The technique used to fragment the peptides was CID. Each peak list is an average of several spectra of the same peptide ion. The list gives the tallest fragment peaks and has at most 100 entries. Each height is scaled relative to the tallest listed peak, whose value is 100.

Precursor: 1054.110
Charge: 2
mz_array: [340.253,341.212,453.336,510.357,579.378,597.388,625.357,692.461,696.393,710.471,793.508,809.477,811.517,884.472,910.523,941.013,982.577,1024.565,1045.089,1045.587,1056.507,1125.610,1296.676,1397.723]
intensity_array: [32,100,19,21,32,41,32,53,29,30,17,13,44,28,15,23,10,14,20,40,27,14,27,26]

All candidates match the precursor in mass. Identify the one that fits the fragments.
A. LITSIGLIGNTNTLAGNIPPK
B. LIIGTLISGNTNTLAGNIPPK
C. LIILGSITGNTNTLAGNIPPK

C: LIILGSITGNTNTLAGNIPPK. Count the b and y ions that match: 11 for A, 13 for B and 18 for C.

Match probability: 99%
Ion assignments:
y3: 341.212
y6: 625.357
y7: 696.393
y8: 809.477
y9: 910.523
y10: 1024.565
y11: 1125.610
y13: 1296.676
y14: 1397.723
y18^2+: 884.472
y19^2+: 941.013
b3: 340.253
b4: 453.336
b5: 510.357
b6: 597.388
b7: 710.471
b8: 811.517
b10: 982.577
b6-H2O: 579.378
b7-H2O: 692.461
b8-H2O: 793.508
parent-H2O^2+: 1045.089
parent-NH3^2+: 1045.587